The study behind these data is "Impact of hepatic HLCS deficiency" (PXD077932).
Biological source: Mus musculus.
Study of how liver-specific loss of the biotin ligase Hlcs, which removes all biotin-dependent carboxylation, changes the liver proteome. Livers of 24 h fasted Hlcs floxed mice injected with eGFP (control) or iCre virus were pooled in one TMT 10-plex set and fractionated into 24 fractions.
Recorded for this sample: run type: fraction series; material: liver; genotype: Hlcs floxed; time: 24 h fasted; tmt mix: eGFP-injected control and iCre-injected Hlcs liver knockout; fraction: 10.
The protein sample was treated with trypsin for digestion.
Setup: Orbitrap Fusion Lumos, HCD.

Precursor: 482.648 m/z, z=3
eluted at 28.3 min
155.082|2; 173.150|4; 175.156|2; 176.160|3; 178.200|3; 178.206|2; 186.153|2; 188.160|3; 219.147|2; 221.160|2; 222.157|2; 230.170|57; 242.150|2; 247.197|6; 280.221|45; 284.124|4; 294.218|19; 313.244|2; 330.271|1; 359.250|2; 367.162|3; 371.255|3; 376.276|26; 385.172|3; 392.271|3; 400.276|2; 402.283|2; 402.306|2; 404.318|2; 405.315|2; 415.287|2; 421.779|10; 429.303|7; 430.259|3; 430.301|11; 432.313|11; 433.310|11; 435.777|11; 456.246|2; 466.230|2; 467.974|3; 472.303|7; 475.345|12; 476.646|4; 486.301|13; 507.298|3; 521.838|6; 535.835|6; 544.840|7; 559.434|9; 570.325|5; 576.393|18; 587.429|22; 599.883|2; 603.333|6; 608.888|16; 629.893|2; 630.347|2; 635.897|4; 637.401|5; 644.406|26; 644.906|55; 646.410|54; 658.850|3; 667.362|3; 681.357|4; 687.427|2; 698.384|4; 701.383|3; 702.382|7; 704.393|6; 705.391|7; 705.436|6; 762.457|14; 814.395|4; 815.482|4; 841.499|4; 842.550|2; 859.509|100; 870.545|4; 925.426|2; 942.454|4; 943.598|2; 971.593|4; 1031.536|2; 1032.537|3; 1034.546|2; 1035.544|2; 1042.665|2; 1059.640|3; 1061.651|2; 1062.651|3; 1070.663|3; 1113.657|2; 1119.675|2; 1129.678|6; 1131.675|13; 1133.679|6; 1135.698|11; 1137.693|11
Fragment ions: 376.276 y1; 475.345 y2; 576.393 y3; 705.436 y4; 762.457 y5; 859.509 y6; 430.259 y6^2; 587.429 b1; 294.218 b1^2; 371.255 b3^2; 870.545 b4; 435.777 b4^2; 971.593 b5; 486.301 b5^2; 1070.663 b6; 535.835 b6^2; 359.250 y1-17; 687.427 y4-18; 841.499 y6-18; 559.434 a1; 842.550 a4; 943.598 a5; 1042.665 a6; 476.646 parent-18^3; 284.124 int(PGE); 385.172 int(PGET); 230.170 cleaved tag
Likeliest peptide: (+229.16)-K(+229.16)PGETVK(+229.16) (secure, 99%)
Modified residues: a TMT 6/10/11-plex tag on the N-terminus, a TMT 6/10/11-plex tag on K1 and a TMT 6/10/11-plex tag on K7
Calculated monoisotopic mass: 1444.9222 Da
Bonds covered: 6 of 6
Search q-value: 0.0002